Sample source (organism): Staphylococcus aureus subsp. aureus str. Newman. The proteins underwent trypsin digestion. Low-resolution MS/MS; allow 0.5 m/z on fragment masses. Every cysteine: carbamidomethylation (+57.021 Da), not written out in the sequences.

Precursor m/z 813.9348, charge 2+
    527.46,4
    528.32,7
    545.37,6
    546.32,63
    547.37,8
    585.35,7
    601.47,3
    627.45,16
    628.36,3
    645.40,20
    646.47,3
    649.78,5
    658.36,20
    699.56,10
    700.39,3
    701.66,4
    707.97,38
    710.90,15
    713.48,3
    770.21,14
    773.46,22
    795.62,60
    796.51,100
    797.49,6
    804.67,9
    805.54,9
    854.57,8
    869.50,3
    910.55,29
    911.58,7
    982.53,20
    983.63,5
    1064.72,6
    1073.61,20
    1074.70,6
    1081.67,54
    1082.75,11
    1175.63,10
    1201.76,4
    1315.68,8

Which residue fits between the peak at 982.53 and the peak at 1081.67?
The distance between the peaks is 99.14, which fits the residue mass of valine (V), 99.07.

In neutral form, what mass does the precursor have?
The m/z less the proton mass (1.00728), all multiplied by 2, is 1625.855 Da.

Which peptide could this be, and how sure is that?
VIVNQYHQVPTYR[Label:13C(6)15N(4)] [confident, 99%]

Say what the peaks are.
546.32 = y4, 645.40 = y5, 773.46 = y6, 910.55 = y7, 1073.61 = y8, 1201.76 = y9, 601.47 = y9^2, 1315.68 = y10, 658.36 = y10^2, 707.97 = y11^2, 854.57 = b7, 982.53 = b8, 1081.67 = b9, 627.45 = y5-H2O, 1064.72 = b9-NH3, 547.37 = y4 13C, 646.47 = y5 13C, 911.58 = y7 13C, 983.63 = b8 13C, 1074.70 = y8 13C, 1082.75 = b9 13C

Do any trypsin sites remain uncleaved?
No.

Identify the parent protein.
Type II NADH:quinone oxidoreductase (NWMN_0809, A0A0H3K7R5), residues 251 to 263.

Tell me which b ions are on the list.
b7, b8 and b9.